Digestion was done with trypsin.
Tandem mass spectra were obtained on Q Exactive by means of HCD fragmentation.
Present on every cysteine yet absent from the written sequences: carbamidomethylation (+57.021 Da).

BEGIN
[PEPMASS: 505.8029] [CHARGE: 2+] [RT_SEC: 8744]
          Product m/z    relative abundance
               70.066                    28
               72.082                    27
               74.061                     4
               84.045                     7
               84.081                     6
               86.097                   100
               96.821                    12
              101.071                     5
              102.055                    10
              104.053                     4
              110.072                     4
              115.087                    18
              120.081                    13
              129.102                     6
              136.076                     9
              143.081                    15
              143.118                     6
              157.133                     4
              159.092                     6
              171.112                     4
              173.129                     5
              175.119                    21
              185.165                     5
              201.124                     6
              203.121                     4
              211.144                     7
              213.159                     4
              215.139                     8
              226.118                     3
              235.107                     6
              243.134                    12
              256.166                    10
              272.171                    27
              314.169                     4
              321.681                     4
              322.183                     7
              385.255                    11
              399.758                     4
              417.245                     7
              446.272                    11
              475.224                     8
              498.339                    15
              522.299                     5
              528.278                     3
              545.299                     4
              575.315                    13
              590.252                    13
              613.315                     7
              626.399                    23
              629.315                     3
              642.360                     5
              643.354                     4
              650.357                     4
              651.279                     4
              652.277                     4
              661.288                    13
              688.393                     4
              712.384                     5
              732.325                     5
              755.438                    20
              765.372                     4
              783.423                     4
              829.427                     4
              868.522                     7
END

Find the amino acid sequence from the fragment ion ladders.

The neutral mass calculated from the precursor m/z 505.8029 and charge 2+ is 1009.591 Da.

The y ions, taken from the C-terminus, build up from water plus a proton (19.018):
y1 175.119: +156.101 = R
y2 272.171: +97.052 = P
y3 385.255: +113.084 = L/I
y4 498.339: +113.084 = L/I
y5 626.399: +128.060 = Q
y6 755.438: +129.039 = E
y7 868.522: +113.084 = L/I
Mass difference, last y ion to MH+: 142.08 = perhaps A + A

b-ion series, N-terminus onward, starting at 1.007 (a proton):
b2 143.081: +142.074 = perhaps A + A
b3 256.166: +113.085 = L/I

Putting the steps together: [gap 142.074]LEQLLPR. This is not a full sequence. I and L are not distinguished.

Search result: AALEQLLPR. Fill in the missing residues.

142.074 Da is AA, whose residues add up to 142.074.
The whole peptide comes to 1009.592 Da, against 1009.591 measured.

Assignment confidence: 99%
Peak annotations: 70.066 (imm P) | 84.045 (imm E-H2O) | 86.097 (imm L/I) | 101.071 (imm Q) | 102.055 (imm E) | 115.087 (a2) | 143.081 (b2) | 175.119 (y1) | 211.144 (int. LP) | 215.139 (int. LE-CO) | 243.134 (int. LE) | 256.166 (b3) | 272.171 (y2) | 314.169 (int. ALE) | 385.255 (y3) | 498.339 (y4) | 626.399 (y5) | 755.438 (y6) | 868.522 (y7)
Probable co-eluting peptide: KLEEELSLESIAR [z=3] - 446.272 (y4) | 575.315 (y5) | 629.315 (b5) | 688.393 (y6) | 829.427 (b7)